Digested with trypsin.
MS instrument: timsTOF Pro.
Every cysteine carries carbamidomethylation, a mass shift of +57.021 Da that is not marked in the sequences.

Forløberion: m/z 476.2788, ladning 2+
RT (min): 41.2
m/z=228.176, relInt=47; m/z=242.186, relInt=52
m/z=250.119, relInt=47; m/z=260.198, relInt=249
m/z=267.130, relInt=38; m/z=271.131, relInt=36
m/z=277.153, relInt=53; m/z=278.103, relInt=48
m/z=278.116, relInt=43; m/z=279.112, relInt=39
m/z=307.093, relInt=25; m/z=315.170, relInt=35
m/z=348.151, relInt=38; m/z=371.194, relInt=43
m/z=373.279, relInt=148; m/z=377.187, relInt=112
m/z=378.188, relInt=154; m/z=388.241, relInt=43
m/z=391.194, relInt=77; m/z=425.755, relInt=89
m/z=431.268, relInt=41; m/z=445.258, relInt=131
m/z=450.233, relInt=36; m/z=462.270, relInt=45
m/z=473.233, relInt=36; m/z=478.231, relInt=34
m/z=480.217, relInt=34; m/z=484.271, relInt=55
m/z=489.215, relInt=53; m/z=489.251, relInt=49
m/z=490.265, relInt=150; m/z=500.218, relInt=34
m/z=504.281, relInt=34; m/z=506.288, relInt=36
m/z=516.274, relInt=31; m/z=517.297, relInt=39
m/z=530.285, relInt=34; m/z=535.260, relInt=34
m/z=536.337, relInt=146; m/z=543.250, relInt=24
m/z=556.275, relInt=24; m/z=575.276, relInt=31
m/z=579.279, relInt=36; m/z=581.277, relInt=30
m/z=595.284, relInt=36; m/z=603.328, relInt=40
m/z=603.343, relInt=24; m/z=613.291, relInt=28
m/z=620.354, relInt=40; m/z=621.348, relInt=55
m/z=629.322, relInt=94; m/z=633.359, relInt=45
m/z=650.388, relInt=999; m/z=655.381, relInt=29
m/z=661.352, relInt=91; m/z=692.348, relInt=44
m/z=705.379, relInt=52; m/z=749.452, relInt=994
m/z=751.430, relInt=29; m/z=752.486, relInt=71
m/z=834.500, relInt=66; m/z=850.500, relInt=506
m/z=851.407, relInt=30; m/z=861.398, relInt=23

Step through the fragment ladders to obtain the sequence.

Converting the precursor at m/z 476.2788 (2+) to neutral mass gives 950.543 Da.

We read the y series from the C-terminus, starting from water plus a proton (19.018):
y2 260.198: +241.180 = possibly K + L/I
y3 373.279: +113.081 = L/I
y4 536.337: +163.058 = Y
y5 650.388: +114.051 = N
y6 749.452: +99.064 = V
y7 850.500: +101.048 = T
Remaining mass between the last y ion and MH+: 101.05 = T

b ions in order from the N-terminus, measured from a proton (1.007):
b? 579.279: +578.272 = a gap (residues unknown)
b? 692.348: +113.069 = L/I
The whole peptide (MH+ - H2O) lies 241.19 above the last b ion, matching possibly K + L/I

Sequence with mass gaps: TTVNYL[241.180 Da]. I and L are not distinguished.

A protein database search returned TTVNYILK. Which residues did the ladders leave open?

241.180: LK, 241.179 by calculation
Peptide mass: 950.544 Da (calculated).

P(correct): 99%
Assigned peaks:
  242.19 y2-H2O
  260.20 y2
  277.15 int YI
  373.28 y3
  391.19 int NYI
  425.76 y7^2
  478.23 int TVNY
  490.27 int VNYI
  504.28 int NYIL
  536.34 y4
  579.28 b5
  633.36 y5-NH3
  650.39 y5
  692.35 b6
  749.45 y6
  850.50 y7